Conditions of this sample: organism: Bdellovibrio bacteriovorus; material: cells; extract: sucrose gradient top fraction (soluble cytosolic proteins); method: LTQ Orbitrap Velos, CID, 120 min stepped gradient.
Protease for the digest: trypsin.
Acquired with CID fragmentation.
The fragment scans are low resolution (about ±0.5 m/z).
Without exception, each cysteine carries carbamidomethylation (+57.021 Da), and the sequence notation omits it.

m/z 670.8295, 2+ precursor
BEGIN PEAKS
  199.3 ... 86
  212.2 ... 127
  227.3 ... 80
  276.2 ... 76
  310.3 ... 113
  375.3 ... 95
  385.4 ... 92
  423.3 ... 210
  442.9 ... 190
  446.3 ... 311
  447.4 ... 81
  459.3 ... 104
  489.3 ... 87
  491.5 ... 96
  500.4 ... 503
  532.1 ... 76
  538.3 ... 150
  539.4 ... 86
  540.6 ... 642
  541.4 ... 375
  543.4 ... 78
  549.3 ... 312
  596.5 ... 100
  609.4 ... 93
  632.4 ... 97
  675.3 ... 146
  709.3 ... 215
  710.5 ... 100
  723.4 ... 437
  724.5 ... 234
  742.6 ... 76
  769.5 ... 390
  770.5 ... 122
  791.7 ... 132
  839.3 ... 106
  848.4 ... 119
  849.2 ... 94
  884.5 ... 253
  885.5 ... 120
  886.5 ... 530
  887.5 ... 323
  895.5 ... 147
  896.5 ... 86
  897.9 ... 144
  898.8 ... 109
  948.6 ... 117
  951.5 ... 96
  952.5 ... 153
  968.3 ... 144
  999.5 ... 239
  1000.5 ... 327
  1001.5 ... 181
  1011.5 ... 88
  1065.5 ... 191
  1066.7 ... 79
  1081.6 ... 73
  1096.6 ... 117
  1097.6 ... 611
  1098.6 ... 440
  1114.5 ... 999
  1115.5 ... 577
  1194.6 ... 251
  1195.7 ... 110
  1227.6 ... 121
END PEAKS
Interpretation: ILDDDHWGLEK (99%)
Elemental formula: C60H89N15O20; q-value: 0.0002; Protein match: Lon protease (lon, A0A161PEK6); Protein positions: 317-327; Taxon: Bdellovibrio bacteriovorus; Observed mass: 1339.644 Da; Order not fixed by the main ion series: none
Annotated peaks: 276.2 is y(2) +EK, 446.3 is y(4) +GL, 632.4 is y(5) +W, 769.5 is y(6) +H, 385.4 is y(6)++, 884.5 is y(7) +D, 442.9 is y(7)++, 999.5 is y(8) +D, 500.4 is y(8)++, 1114.5 is y(9) +D, 1227.6 is y(10) +L, 227.3 is b(2) +IL, 709.3 is b(6), 895.5 is b(7) +W, 952.5 is b(8) +G, 1065.5 is b(9) +L, 1194.6 is b(10) +E, 199.3 is a(2), 447.4 is y(4) iso1, 710.5 is b(6) iso1, 770.5 is y(6) iso1, 885.5 is y(7) iso1, 896.5 is b(7) iso1, 1066.7 is b(9) iso1, 1115.5 is y(9) iso1, 1195.7 is b(10) iso1